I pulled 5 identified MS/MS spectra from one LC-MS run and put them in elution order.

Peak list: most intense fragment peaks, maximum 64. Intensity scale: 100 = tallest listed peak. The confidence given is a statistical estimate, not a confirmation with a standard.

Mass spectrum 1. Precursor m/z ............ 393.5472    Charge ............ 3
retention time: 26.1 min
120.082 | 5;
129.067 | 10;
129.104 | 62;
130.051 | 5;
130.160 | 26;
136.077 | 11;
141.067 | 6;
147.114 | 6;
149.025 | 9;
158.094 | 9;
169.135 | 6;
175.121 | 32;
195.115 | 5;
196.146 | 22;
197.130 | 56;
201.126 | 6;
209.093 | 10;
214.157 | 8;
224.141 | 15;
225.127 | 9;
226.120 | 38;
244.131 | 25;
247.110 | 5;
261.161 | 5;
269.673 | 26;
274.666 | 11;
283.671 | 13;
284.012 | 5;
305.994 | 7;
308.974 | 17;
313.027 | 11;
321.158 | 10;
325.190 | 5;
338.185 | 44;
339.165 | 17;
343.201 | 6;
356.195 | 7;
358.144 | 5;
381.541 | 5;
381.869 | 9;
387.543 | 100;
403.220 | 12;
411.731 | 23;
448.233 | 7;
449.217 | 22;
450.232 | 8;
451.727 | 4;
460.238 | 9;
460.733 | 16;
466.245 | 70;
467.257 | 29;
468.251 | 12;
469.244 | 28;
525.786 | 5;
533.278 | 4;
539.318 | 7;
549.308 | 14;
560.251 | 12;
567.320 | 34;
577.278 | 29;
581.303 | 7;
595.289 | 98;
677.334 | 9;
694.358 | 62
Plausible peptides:
#1 QLDKVEQYR (0.99)
Modifications: none
Calculated mass: 1177.6091 Da
Protein match: Exocyst complex component 3 (EXOC3, O60645)
Peak assignments:
* 136.077 = imm(Y)
* 158.094 = y1-NH3
* 175.121 = y1
* 214.157 = a2
* 224.141 = b2-H2O
* 225.127 = b2-NH3
* 244.131 = internal-DK
* 283.671 = b5-H2O^2
* 321.158 = y2-NH3
* 338.185 = y2
* 343.201 = internal-DKV
* 387.543 = parent-H2O^3
* 403.220 = y6-NH3^2
* 411.731 = y6^2
* 448.233 = y3-H2O
* 449.217 = y3-NH3
* 460.238 = y7-H2O^2
* 460.733 = y7-NH3^2
* 466.245 = y3
* 468.251 = b4-NH3
* 469.244 = y7^2
* 525.786 = y8^2
* 567.320 = b5-NH3
* 577.278 = y4-H2O
* 595.289 = y4
* 677.334 = y5-NH3
* 694.358 = y5

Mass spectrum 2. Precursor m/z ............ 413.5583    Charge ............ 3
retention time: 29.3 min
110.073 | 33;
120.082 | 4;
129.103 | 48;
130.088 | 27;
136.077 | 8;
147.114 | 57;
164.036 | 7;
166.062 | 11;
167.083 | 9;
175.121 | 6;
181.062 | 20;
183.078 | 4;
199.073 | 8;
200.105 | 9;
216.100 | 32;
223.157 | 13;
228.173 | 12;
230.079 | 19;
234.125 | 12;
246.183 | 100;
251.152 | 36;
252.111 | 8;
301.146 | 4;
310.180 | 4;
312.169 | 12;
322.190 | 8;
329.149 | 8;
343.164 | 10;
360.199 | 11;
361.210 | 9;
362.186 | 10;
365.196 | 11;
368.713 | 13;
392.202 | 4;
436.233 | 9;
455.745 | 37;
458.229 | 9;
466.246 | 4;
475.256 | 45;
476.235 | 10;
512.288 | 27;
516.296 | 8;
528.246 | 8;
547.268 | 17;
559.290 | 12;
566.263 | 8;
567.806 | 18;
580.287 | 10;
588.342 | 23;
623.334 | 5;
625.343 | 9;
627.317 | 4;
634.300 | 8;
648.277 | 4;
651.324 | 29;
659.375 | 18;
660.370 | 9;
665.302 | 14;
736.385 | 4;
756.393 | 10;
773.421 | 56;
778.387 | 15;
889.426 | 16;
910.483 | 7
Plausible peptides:
#1 SQLHNALNDVK (0.99)
Modifications: none
Calculated mass: 1237.6415 Da
Protein match: Exocyst complex component 3 (EXOC3, O60645)
Peak assignments:
* 110.073 = imm(H)
* 129.103 = y1-H2O
* 130.088 = y1-NH3
* 147.114 = y1
* 199.073 = b2-NH3
* 216.100 = b2
* 223.157 = internal-LH-CO
* 228.173 = y2-H2O
* 230.079 = internal-ND
* 246.183 = y2
* 251.152 = internal-LH
* 252.111 = internal-HN
* 329.149 = internal-NDV
* 343.164 = internal-LND
* 361.210 = y3
* 365.196 = internal-LHN
* 436.233 = internal-LHNA
* 455.745 = y8^2
* 458.229 = y4-NH3
* 466.246 = b4
* 475.256 = y4
* 512.288 = y9^2
* 567.806 = y10-NH3^2
* 580.287 = b5
* 588.342 = y5
* 623.334 = a6
* 634.300 = b6-NH3
* 651.324 = b6
* 659.375 = y6
* 756.393 = y7-NH3
* 773.421 = y7
* 910.483 = y8

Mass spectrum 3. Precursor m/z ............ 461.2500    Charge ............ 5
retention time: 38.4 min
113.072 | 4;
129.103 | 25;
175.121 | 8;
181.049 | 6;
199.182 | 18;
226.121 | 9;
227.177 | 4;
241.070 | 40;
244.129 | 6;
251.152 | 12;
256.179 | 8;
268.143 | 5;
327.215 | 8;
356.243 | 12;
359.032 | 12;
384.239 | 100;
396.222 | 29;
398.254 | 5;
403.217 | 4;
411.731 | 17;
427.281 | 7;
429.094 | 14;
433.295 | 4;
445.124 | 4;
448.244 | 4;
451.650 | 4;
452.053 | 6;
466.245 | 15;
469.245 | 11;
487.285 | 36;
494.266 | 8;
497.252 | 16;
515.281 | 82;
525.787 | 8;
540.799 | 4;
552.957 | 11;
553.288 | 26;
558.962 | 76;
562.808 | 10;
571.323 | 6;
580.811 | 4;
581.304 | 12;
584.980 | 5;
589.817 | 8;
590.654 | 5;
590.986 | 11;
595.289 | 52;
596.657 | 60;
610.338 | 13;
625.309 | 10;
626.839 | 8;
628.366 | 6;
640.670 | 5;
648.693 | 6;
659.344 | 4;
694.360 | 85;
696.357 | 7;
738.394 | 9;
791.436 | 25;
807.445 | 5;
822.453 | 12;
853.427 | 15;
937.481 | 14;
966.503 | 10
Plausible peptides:
#1 RVAGMLQRPDQLDKVEQYR (0.99)
Modifications: none
Calculated mass: 2301.2012 Da
Protein match: Exocyst complex component 3 (EXOC3, O60645)
Peak assignments:
* 175.121 = y1
* 256.179 = b2
* 327.215 = b3
* 356.243 = a4
* 384.239 = b4
* 398.254 = internal-LQR
* 403.217 = y6-NH3^2
* 411.731 = y6^2
* 466.245 = y3
* 469.245 = y7^2
* 487.285 = a5
* 494.266 = b13^3
* 497.252 = internal-QRPD
* 515.281 = b5
* 525.787 = y8^2
* 558.962 = y13^3
* 562.808 = b10^2
* 580.811 = y9-H2O^2
* 581.304 = y9-NH3^2
* 589.817 = y9^2
* 595.289 = y4
* 596.657 = y14^3
* 626.839 = b11^2
* 628.366 = b6
* 659.344 = y16^3
* 694.360 = y5
* 822.453 = y6
* 937.481 = y7

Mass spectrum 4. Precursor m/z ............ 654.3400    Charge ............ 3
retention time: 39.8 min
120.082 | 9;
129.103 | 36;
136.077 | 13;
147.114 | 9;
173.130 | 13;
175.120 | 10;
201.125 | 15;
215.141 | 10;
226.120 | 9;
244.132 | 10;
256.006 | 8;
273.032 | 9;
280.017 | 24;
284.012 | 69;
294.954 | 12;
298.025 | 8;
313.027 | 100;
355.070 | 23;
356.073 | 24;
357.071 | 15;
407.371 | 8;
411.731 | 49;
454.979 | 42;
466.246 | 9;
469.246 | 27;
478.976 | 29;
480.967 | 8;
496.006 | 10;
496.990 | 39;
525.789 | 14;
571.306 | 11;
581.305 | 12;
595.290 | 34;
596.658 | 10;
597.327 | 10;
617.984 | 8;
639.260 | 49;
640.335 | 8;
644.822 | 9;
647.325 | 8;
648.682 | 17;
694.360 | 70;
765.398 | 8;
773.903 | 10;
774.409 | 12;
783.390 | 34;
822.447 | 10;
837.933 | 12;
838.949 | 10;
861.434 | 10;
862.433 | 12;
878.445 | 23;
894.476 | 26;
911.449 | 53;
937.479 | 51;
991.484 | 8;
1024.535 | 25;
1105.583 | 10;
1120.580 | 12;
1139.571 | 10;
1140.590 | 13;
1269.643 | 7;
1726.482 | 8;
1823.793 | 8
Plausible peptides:
#1 [Acetyl]-MLQRPDQLDKVEQYR (0.99)
Modifications: acetylation on the N-terminus
Calculated mass: 1959.9836 Da
Protein match: Exocyst complex component 3 (EXOC3, O60645)
Peak assignments:
* 136.077 = imm(Y)
* 175.120 = y1
* 411.731 = y6^2
* 466.246 = y3
* 469.246 = y7^2
* 525.789 = y8^2
* 571.306 = b4
* 581.305 = y9-NH3^2
* 595.290 = y4
* 596.658 = y14^3
* 647.325 = y10^2
* 694.360 = y5
* 765.398 = y12-NH3^2
* 773.903 = y12^2
* 774.409 = y12^2 iso1
* 783.390 = b6
* 822.447 = y6
* 837.933 = y13^2
* 894.476 = y14^2
* 911.449 = b7
* 937.479 = y7
* 1024.535 = b8
* 1139.571 = b9

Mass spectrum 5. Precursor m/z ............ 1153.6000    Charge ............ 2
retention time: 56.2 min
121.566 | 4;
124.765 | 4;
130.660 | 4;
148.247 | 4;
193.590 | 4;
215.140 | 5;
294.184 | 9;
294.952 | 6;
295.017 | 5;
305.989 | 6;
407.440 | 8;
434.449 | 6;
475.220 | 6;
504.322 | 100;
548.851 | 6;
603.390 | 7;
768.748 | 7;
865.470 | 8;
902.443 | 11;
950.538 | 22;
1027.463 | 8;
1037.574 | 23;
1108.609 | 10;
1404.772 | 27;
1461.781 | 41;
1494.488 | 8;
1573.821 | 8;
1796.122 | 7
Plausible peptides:
#1 IMETLEQGPAQASPSYVPLFK (0.90)
Modifications: none
Calculated mass: 2305.1664 Da
Protein match: Exocyst complex component 3 (EXOC3, O60645)
Peak assignments:
* 215.140 = internal-TL
* 294.184 = y2
* 475.220 = b4
* 504.322 = y4
* 603.390 = y5
* 902.443 = b8
* 950.538 = y8
* 1037.574 = y9
* 1108.609 = y10
* 1404.772 = y13
* 1461.781 = y14

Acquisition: The sample derives from Homo sapiens. The spectra were recorded with HCD fragmentation.